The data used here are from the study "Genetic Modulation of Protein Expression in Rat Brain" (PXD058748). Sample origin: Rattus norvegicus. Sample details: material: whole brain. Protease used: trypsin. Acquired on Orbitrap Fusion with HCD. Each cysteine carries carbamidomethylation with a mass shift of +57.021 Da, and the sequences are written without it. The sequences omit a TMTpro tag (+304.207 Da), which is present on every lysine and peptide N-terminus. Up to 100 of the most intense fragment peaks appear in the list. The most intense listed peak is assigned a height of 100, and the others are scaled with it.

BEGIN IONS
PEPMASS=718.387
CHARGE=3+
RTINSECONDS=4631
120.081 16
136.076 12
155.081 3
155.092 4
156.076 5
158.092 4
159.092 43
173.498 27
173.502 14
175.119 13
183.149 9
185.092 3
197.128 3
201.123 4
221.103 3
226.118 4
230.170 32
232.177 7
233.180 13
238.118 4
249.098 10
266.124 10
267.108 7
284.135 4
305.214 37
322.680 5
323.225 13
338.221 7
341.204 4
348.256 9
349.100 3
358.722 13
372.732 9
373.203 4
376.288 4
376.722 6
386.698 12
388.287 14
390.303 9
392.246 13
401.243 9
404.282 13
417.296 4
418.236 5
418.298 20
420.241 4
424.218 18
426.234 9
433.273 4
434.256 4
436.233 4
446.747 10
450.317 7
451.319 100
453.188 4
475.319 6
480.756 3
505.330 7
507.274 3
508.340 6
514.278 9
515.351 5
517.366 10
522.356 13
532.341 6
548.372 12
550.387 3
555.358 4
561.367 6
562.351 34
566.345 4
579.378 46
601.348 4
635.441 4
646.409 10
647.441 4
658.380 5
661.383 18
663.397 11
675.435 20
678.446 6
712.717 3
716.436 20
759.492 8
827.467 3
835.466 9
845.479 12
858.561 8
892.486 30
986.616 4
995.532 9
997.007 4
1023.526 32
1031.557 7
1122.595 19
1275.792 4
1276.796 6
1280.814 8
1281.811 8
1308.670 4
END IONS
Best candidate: SLGLCGMVWEHQK [very strong]
Modified residues: only the fixed ones; Elemental formula: C83[13C]14H155N21[15N]4O25S2; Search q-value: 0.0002; Measured neutral mass: 2152.139 Da; Residues whose order the peaks leave open: none
Fragment matches: 159.09 W immonium; 305.21 tag ion; 349.10 internal CGM; 358.72 y3^2+; 392.25 b1; 451.32 y1; 453.19 internal WEH; 505.33 b2; 507.27 y5-18^2+; 561.37 y2-18; 562.35 b3; 579.38 y2; 647.44 a4; 675.44 b4; 712.72 parent-17^3+; 716.44 y3; 827.47 y4-18; 835.47 b5; 845.48 y4; 892.49 b6; 995.53 a7; 1023.53 b7; 1031.56 y5; 1122.60 b8; 1308.67 b9